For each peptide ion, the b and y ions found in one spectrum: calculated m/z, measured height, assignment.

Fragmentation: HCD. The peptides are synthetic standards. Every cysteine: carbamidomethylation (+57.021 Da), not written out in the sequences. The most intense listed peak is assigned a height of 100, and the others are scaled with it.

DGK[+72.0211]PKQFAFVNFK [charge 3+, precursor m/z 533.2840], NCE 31
147.113 (Intensität 100) <y1>
173.056 (Intensität 18) <b2>
294.181 (Intensität 39) <y2>
299.663 (Intensität 5) <b5++>
363.693 (Intensität 28) <b6++>
408.224 (Intensität 67) <y3>
437.227 (Intensität 26) <b7++>
470.225 (Intensität 15) <b4>
472.745 (Intensität 10) <b8++>
507.293 (Intensität 44) <y4>
598.320 (Intensität 23) <b5>
613.340 (Intensität 5) <y10++>
654.361 (Intensität 91) <y5>
713.398 (Intensität 2) <y11++>
725.398 (Intensität 64) <y6>
726.370 (Intensität 54) <b12++>
726.378 (Intensität 54) <b6>
872.466 (Intensität 31) <y7>
873.446 (Intensität 32) <b7>
944.484 (Intensität 6) <b8>
1000.525 (Intensität 19) <y8>

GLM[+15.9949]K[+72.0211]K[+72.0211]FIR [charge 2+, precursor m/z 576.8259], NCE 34
171.113 (Intensität 28) <b2>
175.119 (Intensität 42) <y1>
288.203 (Intensität 3) <y2>
318.197 (Intensität 4) <y4++>
435.271 (Intensität 43) <y3>
635.388 (Intensität 100) <y4>

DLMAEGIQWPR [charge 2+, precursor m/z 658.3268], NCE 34
175.119 (Intensität 100) <y1>
229.118 (Intensität 40) <b2>
272.172 (Intensität 13) <y2>
360.159 (Intensität 19) <b3>
756.415 (Intensität 10) <y6>
885.458 (Intensität 13) <y7>
956.495 (Intensität 20) <y8>

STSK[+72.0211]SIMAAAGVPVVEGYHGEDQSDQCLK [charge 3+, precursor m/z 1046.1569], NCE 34
147.113 (Intensität 100) <y1>
260.197 (Intensität 44) <y2>
548.286 (Intensität 28) <y4>
1130.034 (Intensität 46) <b22++>
1331.118 (Intensität 53) <y25++>

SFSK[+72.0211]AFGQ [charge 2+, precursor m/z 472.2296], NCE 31
147.076 (Intensität 84) <y1>
204.098 (Intensität 100) <y2>
235.108 (Intensität 29) <b2>
261.632 (Intensität 2) <b4++>
322.140 (Intensität 5) <b3>
351.166 (Intensität 14) <y3>
422.203 (Intensität 6) <y4>
522.256 (Intensität 6) <b4>
593.293 (Intensität 16) <b5>
622.320 (Intensität 1) <y5>
709.352 (Intensität 4) <y6>
740.361 (Intensität 21) <b6>
797.383 (Intensität 2) <b7>

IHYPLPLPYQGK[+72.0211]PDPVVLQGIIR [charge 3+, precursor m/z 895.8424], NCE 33
175.119 (Intensität 22) <y1>
251.150 (Intensität 19) <b2>
288.203 (Intensität 9) <y2>
414.214 (Intensität 35) <b3>
458.309 (Intensität 8) <y4>
497.824 (Intensität 16) <y9++>
586.367 (Intensität 10) <y5>
624.350 (Intensität 14) <b5>
699.451 (Intensität 16) <y6>
798.520 (Intensität 27) <y7>
834.487 (Intensität 24) <b7>
897.588 (Intensität 6) <y8>
994.641 (Intensität 90) <y9>
1109.668 (Intensität 10) <y10>
1206.720 (Intensität 100) <y11>
1279.683 (Intensität 7) <b11>
1463.858 (Intensität 8) <y13>
1479.799 (Intensität 13) <b12>